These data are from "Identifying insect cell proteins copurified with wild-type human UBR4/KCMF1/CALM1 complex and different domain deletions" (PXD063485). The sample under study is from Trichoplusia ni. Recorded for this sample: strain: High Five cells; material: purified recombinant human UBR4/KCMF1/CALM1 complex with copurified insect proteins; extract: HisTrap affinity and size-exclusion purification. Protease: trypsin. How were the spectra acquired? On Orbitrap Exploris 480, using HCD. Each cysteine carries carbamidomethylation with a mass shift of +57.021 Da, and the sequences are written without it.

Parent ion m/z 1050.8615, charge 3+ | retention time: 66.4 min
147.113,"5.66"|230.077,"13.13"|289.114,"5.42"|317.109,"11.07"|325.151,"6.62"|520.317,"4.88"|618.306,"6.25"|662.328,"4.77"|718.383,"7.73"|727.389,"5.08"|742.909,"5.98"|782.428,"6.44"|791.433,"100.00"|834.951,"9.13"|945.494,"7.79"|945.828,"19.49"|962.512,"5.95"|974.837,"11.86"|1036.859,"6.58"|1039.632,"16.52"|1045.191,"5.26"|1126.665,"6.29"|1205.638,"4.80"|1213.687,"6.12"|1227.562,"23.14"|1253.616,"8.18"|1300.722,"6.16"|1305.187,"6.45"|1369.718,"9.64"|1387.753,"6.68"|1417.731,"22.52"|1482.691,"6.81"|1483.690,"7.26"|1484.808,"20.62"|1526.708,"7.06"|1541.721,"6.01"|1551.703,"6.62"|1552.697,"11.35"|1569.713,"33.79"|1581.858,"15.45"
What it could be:
1. [Carbamyl]-GESPGAAEERSLPSASPPSSSSPGVERVAAIK (confidence 35%)
Interpreted peaks:
147.113,y1
230.077,b2
289.114,a3
317.109,b3
520.317,y10 2+
742.909,y15 2+
782.428,y16-H2O 2+
791.433,y16 2+
834.951,y17 2+
945.494,y29 3+
945.828,y29 3+ isotope
962.512,y20 2+
1039.632,y10
1045.191,parent-NH3 3+
1126.665,y11
1213.687,y12
1227.562,b12
1300.722,y13
1305.187,y26 2+
1387.753,y14
1417.731,y29 2+
1482.691,b15
1483.690,b15 isotope
1484.808,y15
1541.721,a16
1551.703,b16-H2O
1552.697,b16-NH3
1569.713,b16
1581.858,y16